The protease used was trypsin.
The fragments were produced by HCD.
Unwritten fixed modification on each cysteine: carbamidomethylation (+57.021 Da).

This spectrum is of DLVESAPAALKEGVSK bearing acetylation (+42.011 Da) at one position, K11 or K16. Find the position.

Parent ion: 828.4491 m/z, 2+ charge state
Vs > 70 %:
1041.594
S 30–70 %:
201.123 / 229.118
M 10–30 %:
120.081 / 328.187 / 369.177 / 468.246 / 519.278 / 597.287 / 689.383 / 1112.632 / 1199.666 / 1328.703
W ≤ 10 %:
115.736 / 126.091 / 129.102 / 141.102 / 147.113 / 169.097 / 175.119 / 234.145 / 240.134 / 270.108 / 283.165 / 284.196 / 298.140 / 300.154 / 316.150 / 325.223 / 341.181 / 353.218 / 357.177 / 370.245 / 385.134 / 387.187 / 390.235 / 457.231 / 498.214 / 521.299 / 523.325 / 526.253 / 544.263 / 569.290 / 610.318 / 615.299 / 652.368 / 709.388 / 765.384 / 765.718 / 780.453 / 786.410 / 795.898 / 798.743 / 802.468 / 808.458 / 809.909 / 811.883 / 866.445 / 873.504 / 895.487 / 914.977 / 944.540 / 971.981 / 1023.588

The site that agrees with y2 at 234.145, y4 at 390.235 and y5 at 519.278 is K11 and not K16. Site: K11. Peptide: DLVESAPAALK(ac)EGVSK.

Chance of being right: 0.90
Peak assignments:
147.113 → y1
234.145 → y2
390.235 → y4
519.278 → y5
689.383 → y6
802.468 → y7
873.504 → y8
944.540 → y9
1041.594 → y10
521.299 → y10++
1112.632 → y11
1199.666 → y12
1328.703 → y13
229.118 → b2
328.187 → b3
457.231 → b4
544.263 → b5
615.299 → b6
129.102 → y1-H2O
1023.588 → y10-H2O
526.253 → b5-H2O
597.287 → b6-H2O
765.384 → b8-H2O
201.123 → a2
141.102 → internal AP-CO
169.097 → internal AP
240.134 → internal APA
284.196 → internal LK(ac)
298.140 → internal VES-H2O
300.154 → internal K(ac)E
316.150 → internal VES
353.218 → internal PAAL
357.177 → internal K(ac)EG
387.187 → internal VESA
523.325 → internal PAALK(ac)
652.368 → internal PAALK(ac)E
126.091 → K(ac)-NH3 immonium